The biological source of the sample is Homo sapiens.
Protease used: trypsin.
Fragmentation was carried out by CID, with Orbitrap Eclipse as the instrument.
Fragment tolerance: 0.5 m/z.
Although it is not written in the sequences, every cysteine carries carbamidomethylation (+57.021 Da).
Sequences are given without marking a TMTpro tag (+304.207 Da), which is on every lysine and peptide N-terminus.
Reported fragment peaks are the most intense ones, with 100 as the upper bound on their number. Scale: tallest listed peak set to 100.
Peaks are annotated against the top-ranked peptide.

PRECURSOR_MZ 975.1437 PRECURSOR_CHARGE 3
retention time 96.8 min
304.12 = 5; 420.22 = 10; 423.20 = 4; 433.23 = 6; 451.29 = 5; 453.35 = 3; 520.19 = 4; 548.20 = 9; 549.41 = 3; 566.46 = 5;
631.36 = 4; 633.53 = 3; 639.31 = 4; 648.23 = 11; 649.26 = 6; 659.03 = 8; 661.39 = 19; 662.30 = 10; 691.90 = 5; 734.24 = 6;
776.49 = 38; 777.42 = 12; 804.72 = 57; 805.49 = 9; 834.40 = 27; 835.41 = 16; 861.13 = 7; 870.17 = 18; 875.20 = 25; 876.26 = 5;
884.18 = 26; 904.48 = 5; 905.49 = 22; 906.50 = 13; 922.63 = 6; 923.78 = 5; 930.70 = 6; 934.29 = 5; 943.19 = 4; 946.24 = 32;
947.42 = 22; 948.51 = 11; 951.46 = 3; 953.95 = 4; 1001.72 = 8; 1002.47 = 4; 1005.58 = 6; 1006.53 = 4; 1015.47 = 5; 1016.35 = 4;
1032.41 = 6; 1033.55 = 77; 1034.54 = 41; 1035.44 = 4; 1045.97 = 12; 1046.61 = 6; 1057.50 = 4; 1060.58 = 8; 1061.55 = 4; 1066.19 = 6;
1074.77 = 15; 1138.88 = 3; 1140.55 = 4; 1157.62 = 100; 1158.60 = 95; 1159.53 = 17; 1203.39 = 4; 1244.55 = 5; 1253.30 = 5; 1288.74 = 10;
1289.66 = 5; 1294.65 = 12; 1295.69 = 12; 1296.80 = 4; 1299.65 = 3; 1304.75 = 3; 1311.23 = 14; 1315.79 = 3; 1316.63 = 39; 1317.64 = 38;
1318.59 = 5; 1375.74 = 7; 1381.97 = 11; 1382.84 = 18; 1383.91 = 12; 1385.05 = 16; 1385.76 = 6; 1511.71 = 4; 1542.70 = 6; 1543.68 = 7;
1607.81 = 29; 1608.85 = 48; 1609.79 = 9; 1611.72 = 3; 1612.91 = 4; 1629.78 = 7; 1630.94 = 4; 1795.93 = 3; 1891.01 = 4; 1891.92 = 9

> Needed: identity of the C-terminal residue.
Arginine [R].

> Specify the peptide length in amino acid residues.
21 residues long.

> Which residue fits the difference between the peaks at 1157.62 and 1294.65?
A difference of 137.03 is observed; it matches histidine (H), residue mass 137.06.

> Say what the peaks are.
y9 = 1157.62; b6 = 1033.55; y13²⁺ = 804.72; b6 isotope = 1034.54; b8 = 1316.63; b8 isotope = 1317.64; b4 = 776.49; y15²⁺ = 946.24; y13 = 1607.81; y6 = 834.40; b12²⁺ = 884.18; b12-H2O²⁺ = 875.20; b5 = 905.49; b3 = 661.39; y6 isotope = 835.41; y17²⁺ = 1074.77; b5 isotope = 906.50; b4 isotope = 777.42; y10 = 1294.65; b15²⁺ = 1045.97; y10 isotope = 1295.69; y5 = 648.23; a8 = 1288.74; b3 isotope = 662.30; b1 = 420.22; b2 = 548.20; y8 = 1060.58; b10 isotope = 1543.68; b11 = 1629.78; b10 = 1542.70; y3 = 433.23; a9 = 1385.76; y5 isotope = 649.26; a6 = 1005.58; b6-H2O = 1015.47; y2 = 304.12; b6-H2O isotope = 1016.35; y4 = 520.19; y8 isotope = 1061.55; b11 isotope = 1630.94; y15 = 1891.01; y9-NH3 = 1140.55; b8-NH3 = 1299.65

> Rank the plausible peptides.
DQIDEQPWPESHPIIWQSEER (firm)

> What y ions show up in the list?
y2, y3, y4, y5, y6, y8, y9, y10, y13, y15 and y17.

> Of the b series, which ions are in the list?
b1, b2, b3, b4, b5, b6, b8, b10, b11, b12 and b15.

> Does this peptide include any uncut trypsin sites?
Missed sites: 0.